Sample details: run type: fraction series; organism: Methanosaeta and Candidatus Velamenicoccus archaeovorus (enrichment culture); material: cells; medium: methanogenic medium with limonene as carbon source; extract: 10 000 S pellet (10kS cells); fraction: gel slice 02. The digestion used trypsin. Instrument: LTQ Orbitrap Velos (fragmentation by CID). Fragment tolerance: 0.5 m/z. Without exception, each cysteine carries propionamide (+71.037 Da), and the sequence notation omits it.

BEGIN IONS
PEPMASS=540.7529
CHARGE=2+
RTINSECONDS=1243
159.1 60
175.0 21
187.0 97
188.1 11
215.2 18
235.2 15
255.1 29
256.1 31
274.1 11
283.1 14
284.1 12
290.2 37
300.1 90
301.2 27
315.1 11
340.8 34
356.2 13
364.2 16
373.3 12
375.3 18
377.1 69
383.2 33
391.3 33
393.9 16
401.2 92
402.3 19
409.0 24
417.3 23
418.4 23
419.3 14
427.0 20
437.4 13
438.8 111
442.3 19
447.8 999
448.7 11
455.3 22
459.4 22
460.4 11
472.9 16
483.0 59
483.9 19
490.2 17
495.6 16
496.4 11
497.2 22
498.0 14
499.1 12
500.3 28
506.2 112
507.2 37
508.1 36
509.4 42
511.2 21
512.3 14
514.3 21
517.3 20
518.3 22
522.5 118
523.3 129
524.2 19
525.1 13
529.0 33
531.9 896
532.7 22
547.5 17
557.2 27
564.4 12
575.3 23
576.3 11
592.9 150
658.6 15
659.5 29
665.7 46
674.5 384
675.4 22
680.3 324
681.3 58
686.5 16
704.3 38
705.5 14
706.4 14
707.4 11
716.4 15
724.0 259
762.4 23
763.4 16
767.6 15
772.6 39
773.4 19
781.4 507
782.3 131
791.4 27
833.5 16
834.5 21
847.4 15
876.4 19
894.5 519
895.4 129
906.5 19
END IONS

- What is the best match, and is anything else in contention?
  SVLTCESDR (0.99)

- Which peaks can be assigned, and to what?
    159.1 a_2
  175.0 y_1
  187.0 b_2
  290.2 y_2
  300.1 b_3
  377.1 y_3
  383.2 b_4-18
  401.2 b_4
  402.3 b_4+i
  438.8 y_7-18^2
  447.8 y_7^2
  497.2 y_8^2
  506.2 y_4
  507.2 y_4+i
  531.9 precursor-18^2
  557.2 b_5-18
  575.3 b_5
  576.3 b_5+i
  680.3 y_5
  681.3 y_5+i
  704.3 b_6
  705.5 b_6+i
  781.4 y_6
  782.3 y_6+i
  791.4 b_7
  894.5 y_7
  895.4 y_7+i

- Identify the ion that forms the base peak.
  That peak, m/z 447.8, is y_7^2: the last 7 residues (LTCESDR), charge 2+.

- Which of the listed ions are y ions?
  y1, y2, y3, y4, y5, y6, y7 and y8.

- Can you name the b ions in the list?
  b2, b3, b4, b5, b6 and b7.